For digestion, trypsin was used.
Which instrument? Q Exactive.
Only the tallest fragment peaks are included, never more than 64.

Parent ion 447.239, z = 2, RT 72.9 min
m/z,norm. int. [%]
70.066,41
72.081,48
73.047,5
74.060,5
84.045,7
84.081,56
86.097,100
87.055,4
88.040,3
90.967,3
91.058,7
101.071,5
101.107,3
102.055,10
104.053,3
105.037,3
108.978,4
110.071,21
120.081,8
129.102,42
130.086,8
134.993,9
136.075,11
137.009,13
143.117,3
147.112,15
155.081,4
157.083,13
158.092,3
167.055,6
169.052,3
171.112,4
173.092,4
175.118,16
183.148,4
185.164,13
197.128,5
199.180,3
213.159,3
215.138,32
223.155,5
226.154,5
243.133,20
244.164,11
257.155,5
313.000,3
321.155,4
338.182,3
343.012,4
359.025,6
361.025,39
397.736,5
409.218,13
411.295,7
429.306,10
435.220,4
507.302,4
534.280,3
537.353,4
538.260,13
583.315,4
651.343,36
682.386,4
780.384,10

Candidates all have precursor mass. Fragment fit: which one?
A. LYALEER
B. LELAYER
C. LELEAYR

The answer is C. Compare the matched b and y ions: 2 for A, 5 for B and 7 for C.

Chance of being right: 0.99
Peak assignments: imm(E-18) 84.045; imm(L/I) 86.097; imm(E) 102.055; imm(Y) 136.075; y1-17 158.092; y1 175.118; a2 215.138; b2 243.133; y2-17 321.155; y2 338.182; y3 409.218; y4 538.260; y5 651.343; y6 780.384